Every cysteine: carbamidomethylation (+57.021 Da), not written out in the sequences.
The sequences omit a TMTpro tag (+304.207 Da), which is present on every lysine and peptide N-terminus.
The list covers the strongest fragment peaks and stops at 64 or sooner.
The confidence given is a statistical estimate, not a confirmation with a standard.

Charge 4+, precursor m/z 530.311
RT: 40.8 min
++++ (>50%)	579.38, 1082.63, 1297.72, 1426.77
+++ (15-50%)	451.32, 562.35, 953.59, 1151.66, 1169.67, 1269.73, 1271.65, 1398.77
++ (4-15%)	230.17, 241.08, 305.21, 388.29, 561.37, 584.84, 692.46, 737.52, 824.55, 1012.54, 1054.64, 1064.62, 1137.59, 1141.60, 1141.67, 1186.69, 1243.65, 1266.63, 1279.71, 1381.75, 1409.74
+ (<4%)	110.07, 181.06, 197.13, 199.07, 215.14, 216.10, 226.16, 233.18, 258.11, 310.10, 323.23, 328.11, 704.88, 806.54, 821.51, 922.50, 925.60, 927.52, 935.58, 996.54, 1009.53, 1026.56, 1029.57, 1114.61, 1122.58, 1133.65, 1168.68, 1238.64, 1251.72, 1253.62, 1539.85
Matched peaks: 451.32 [y1] | 226.16 [y1^2] | 579.38 [y2] | 692.46 [y3] | 821.51 [y4] | 737.52 [b1] | 824.55 [b2] | 953.59 [b3] | 1082.63 [b4] | 1169.67 [b5] | 1297.72 [b6] | 1426.77 [b7] | 1539.85 [b8] | 561.37 [y2-18] | 562.35 [y2-17] | 806.54 [b2-18] | 935.58 [b3-18] | 1064.62 [b4-18] | 1151.66 [b5-18] | 1279.71 [b6-18] | 1409.74 [b7-17] | 704.88 [b7-18^2] | 925.60 [a3] | 1054.64 [a4] | 1141.67 [a5] | 1269.73 [a6] | 1398.77 [a7] | 216.10 [int. SQ] | 258.11 [int. QE] | 305.21 [intact tag]
Likeliest peptide: KSEESQEIQK 0.99
Mods: only the fixed ones; Calculated mass: 2117.2150 Da; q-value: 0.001; Protein match: Rho-associated protein kinase 2 (Rock2, Q62868); Position in protein: 438-447; Observed mass: 2117.215 Da

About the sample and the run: Sample organism: Rattus norvegicus. Conditions of this sample: material: hippocampus; time: young adult (8 weeks old at start); tmt mix: ethanol gavage and water gavage rats; fraction: 1. Digestion protease: trypsin. Instrument: Q Exactive HF.